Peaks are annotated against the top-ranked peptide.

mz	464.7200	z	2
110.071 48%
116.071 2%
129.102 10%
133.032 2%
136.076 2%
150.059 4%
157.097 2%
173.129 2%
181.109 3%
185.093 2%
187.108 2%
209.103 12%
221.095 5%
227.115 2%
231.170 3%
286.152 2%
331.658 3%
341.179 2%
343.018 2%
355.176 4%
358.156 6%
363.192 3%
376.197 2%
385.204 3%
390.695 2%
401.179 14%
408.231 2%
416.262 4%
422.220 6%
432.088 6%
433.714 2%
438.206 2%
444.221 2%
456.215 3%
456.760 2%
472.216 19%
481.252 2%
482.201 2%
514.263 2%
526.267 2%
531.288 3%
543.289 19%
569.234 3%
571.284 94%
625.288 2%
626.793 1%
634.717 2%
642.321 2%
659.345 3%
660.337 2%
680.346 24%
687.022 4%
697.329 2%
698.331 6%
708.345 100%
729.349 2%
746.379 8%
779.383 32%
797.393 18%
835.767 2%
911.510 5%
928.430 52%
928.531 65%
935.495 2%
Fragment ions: 150.059 y1, 221.095 y2, 358.156 y3, 286.152 b2, 401.179 b3, 472.216 b4, 571.284 b5, 708.345 b6, 779.383 b7, 444.221 a4, 543.289 a5, 680.346 a6, 928.430 precursor, 181.109 int HA-CO, 209.103 int HA, 110.071 imm H
Top hit: REDAVHAM (99%)
Modifications: none
Chemical formula: C37H61N13O13S
Calculated mass: 927.4233 Da
Intensity explained: 67%
Cleavages seen: 6 of 7
From protein: RNA-binding protein 47 (RBM47, A0AV96)
Location: 291-298
Neutral mass: 927.425 Da

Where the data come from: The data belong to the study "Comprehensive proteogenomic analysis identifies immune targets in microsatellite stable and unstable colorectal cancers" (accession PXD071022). The origin of the sample is Homo sapiens. Sample conditions: material: primary tumor tissue (large intestine); clinical group: colorectal adenocarcinoma; extract: HLA class I peptides (W6/32 immunoprecipitation). No digest: the peptides were measured without adding a protease. The peptides were measured on Orbitrap Ascend.